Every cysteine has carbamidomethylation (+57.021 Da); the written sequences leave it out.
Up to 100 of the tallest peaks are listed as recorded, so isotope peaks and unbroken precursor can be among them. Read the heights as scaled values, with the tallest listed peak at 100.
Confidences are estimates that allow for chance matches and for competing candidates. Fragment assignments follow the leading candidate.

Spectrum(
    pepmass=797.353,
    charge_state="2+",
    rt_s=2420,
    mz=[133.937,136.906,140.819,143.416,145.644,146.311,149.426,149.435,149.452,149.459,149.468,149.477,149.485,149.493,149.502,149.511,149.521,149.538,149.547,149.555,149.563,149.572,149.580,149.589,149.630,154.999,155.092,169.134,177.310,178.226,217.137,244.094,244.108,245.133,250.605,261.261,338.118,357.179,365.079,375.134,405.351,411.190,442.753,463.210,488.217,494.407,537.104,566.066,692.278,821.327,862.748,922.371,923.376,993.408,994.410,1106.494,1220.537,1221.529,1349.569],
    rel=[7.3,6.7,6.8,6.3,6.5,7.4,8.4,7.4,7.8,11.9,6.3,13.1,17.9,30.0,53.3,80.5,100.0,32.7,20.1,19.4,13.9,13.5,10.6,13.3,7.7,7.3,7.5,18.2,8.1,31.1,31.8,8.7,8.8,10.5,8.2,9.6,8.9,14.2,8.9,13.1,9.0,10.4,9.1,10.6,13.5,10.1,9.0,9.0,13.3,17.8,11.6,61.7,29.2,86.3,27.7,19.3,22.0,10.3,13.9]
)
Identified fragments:
y3: 463.210
y5: 692.278
y6: 821.327
y7: 922.371
y8: 993.408
y9: 1106.494
y10: 1220.537
y11: 1349.569
b2: 245.133
b4: 488.217
a2: 217.137
internal ENL: 357.179
internal MEN: 375.134
y7 isotope: 923.376
y8 isotope: 994.410
Possible identities: {"IMENLATENDCQR": "high"}
Elemental formula: C62H104N20O25S2; Calculated mass: 1592.6923 Da; Explained intensity: 35%; Bond coverage: 8 of 12; From protein: Glideosome-associated connector (PBANKA_1137800, A0A509APX7); Residues: 557-569; Species: Plasmodium berghei

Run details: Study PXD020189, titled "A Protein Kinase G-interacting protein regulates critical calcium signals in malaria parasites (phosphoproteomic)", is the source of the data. The sample was taken from Plasmodium berghei ANKA. Experimental condition: strain: ANKA. Proteins were subjected to digestion with trypsin. Measured on Orbitrap Fusion Lumos.